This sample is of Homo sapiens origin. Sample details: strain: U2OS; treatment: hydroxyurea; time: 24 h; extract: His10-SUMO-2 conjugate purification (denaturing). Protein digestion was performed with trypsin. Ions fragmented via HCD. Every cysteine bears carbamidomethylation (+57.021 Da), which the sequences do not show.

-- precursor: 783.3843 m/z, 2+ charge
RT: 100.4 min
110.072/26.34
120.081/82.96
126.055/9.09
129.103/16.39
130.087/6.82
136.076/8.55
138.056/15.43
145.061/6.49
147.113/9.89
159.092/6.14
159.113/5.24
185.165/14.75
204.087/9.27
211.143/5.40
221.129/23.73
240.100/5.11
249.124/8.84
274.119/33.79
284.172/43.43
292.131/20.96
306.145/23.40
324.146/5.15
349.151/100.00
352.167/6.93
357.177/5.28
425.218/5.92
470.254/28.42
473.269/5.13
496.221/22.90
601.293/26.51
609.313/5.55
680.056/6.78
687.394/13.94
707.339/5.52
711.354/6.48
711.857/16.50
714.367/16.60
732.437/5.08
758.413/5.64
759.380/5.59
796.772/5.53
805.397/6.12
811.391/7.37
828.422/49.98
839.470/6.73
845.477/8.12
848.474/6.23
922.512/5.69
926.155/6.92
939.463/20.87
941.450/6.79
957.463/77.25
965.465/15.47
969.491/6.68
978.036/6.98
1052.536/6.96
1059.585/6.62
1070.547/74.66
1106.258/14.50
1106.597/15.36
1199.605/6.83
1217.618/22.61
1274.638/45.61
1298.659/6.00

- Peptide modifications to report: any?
  Yes. Mods: carbamylation on the N-terminus.

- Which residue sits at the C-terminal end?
  K = lysine.

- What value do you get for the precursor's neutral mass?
  Neutral mass: 1564.754 Da; formula: (m/z − 1.00728) × 2.

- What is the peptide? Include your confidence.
  [+43.0058]-TFGFIENLMWHK
Assignment confidence: 99%

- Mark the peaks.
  {"b3+": 349.151, "immonium F": 120.081, "y7+": 957.463, "y8+": 1070.547, "y6+": 828.422, "y10+": 1274.638, "y2+": 284.172, "b2-H2O+": 274.119, "y3+": 470.254, "y4+": 601.293, "immonium H": 110.072, "b4+": 496.221, "y9+": 1217.618, "b2+": 292.131, "y1-H2O+": 129.103, "y1+": 147.113, "y6-NH3+": 811.391, "y8-H2O+": 1052.536, "int(FGF)": 352.167, "y9-H2O+": 1199.605, "y1-NH3+": 130.087, "b1+": 145.061, "y11++": 711.354, "immonium W": 159.092, "int(IEN)": 357.177, "int(WH)": 324.146}